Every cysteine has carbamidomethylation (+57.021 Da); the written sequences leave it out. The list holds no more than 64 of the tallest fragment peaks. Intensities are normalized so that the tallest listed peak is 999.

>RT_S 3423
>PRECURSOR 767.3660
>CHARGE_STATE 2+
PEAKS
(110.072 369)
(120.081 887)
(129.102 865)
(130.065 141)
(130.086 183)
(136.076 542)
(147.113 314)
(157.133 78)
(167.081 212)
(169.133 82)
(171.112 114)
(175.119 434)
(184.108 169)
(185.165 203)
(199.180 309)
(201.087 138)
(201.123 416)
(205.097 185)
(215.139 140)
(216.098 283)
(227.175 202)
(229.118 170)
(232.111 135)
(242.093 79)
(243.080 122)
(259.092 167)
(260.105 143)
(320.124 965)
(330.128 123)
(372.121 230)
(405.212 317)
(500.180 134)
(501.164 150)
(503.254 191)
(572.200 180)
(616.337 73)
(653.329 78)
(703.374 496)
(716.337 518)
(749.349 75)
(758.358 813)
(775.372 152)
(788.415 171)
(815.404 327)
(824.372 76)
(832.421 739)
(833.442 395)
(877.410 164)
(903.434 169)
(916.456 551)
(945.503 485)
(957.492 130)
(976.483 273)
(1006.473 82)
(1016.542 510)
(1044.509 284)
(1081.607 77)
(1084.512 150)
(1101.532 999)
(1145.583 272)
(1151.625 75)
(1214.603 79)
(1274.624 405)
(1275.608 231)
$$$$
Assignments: {"y1 +R": 175.119, "y4 +QAE": 503.254, "y5 +L": 616.337, "y6 +S": 703.374, "y7 +E": 832.421, "y8 +L": 945.503, "y9 +A": 1016.542, "y10 +E": 1145.583, "y11 +E": 1274.624, "b2 +QM": 260.105, "b2-H2O": 242.093, "b2-NH3": 243.080, "b3-NH3": 372.121, "b4-H2O": 500.180, "b4-NH3": 501.164, "b5-NH3": 572.200, "a2": 232.111, "precursor-H2O(2+)": 758.358, "internal-EEA": 330.128}
Top candidate: QMEEALESLQAER [near certain]
Mods: none
Chemical formula: C62H104N18O25S
Monoisotopic mass: 1532.7141 Da
Error: +2.2 ppm
Bond coverage: 9 of 12
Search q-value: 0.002
Observed mass: 1532.717 Da

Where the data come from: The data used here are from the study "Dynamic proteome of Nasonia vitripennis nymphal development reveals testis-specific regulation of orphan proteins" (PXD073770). Source species: Nasonia vitripennis. The protein sample was treated with trypsin for digestion. Spectra were acquired on Q Exactive HF.